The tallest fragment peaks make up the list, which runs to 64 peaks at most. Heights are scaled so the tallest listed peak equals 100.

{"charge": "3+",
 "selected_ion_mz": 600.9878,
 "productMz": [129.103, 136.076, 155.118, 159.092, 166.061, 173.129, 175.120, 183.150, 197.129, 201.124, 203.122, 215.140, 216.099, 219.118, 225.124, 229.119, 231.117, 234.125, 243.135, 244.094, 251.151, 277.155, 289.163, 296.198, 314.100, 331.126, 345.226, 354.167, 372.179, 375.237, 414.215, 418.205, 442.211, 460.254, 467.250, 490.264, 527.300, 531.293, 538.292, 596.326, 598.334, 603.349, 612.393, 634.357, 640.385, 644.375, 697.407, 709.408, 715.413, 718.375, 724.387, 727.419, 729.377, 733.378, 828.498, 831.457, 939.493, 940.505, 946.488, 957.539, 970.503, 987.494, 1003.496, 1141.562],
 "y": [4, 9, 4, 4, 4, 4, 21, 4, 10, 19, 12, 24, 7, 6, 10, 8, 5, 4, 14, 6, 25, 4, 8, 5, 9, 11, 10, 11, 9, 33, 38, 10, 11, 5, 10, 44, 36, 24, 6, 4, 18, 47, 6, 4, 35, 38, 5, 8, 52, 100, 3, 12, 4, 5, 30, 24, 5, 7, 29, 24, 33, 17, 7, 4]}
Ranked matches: {"LHYLLSQDLDIDSIR": 0.99}
Formula: C80H129N21O26 | Theoretical neutral mass: 1799.9418 Da | Precursor mass error: -0.1 ppm | Explained intensity: 55% | Bond coverage: 12 of 14 | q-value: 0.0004 | Observed mass: 1799.942 Da
Peak identities: 175.120 y1+, 375.237 y3+, 490.264 y4+, 603.349 y5+, 718.375 y6+, 831.457 y7+, 946.488 y8+, 251.151 b2+, 414.215 b3+, 527.300 b4+, 640.385 b5+, 727.419 b6+, 970.503 b8+, 709.408 b6-H2O+, 612.393 a5+, 173.129 int. LS-CO, 201.124 int. LS, 216.099 int. SQ, 229.119 int. DL, 244.094 int. QD, 277.155 int. YL, 331.126 int. SQD, 136.076 imm Y

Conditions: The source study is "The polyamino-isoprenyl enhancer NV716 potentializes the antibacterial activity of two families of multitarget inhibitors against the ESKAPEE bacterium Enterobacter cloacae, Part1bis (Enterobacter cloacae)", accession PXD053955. The sample analysed here came from Enterobacter cloacae. Recorded for this sample: strain: ATCC 23355; material: cell lysate; extract: streptavidin enrichment of click-labelled proteins. Proteolysis was carried out with trypsin. The instrument in this experiment was Q Exactive Plus. Peaks come from MaxQuant's processed lists, in which most multiply charged fragments are given as 1+.